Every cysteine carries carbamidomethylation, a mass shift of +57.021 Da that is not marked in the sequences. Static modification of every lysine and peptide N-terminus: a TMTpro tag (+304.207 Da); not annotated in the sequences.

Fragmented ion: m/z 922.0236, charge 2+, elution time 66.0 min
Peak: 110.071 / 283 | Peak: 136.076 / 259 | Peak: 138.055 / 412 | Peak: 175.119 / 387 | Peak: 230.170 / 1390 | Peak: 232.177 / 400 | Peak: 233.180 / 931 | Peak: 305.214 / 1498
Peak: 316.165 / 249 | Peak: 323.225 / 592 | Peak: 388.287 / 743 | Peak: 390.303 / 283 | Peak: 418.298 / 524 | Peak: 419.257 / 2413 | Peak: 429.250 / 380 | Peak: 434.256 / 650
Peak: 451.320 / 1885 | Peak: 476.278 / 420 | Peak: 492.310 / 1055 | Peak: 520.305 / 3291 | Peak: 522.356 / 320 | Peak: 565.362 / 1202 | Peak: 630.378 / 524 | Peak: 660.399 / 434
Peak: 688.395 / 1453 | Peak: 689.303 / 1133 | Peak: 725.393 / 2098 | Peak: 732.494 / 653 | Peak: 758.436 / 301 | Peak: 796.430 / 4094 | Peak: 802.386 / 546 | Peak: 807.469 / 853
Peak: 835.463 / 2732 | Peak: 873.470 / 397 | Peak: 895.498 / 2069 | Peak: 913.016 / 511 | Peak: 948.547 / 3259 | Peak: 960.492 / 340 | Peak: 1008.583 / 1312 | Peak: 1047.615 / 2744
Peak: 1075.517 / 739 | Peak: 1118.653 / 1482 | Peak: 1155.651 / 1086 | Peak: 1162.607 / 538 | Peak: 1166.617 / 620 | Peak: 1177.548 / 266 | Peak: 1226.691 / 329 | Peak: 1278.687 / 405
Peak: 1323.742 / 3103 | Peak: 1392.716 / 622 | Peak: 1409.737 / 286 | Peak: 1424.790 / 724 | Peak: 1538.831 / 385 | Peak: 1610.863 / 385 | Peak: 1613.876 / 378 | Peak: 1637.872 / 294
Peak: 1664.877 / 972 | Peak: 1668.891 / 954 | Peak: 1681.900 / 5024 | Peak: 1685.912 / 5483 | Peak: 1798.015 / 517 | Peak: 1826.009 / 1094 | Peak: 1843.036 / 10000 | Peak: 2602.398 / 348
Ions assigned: {"451.32": "y1 +K", "565.36": "y2 +N", "725.39": "y3 +C", "796.43": "y4 +A", "895.50": "y5 +V", "1008.58": "y6 +L", "1155.65": "y7 +F", "1226.69": "y8 +A", "1323.74": "y9 +P", "1424.79": "y10 +T", "419.26": "b1 +N", "520.31": "b2 +T", "688.40": "b4 +PA", "835.46": "b5 +F", "948.55": "b6 +L", "1047.62": "b7 +V", "1118.65": "b8 +A", "1278.69": "b9 +C", "1392.72": "b10 +N", "492.31": "a2", "660.40": "a4", "807.47": "a5", "913.02": "precursor-H2O^2", "1843.04": "precursor", "316.17": "internal PAF", "429.25": "internal PAFL", "305.21": "whole tag"}
Putative peptide: NTPAFLVACNK
Estimated probability: 0.99
Modifications: only the fixed ones; Molecular formula: C70[13C]14H137N17[15N]4O22S; Theoretical neutral mass: 1842.0319 Da; Backbone bonds with an ion: 10 of 10; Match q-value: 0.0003; Measured neutral mass: 1842.033 Da; Order not fixed by the main ion series: none

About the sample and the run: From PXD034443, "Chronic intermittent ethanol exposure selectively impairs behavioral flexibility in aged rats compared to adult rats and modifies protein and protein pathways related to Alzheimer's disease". Taxonomy: Rattus norvegicus. Sample conditions: material: hippocampus; time: aged (70 weeks old at start); tmt mix: ethanol gavage and water gavage rats; fraction: 15. For digestion, trypsin was used. What were the spectra measured on? Q Exactive HF.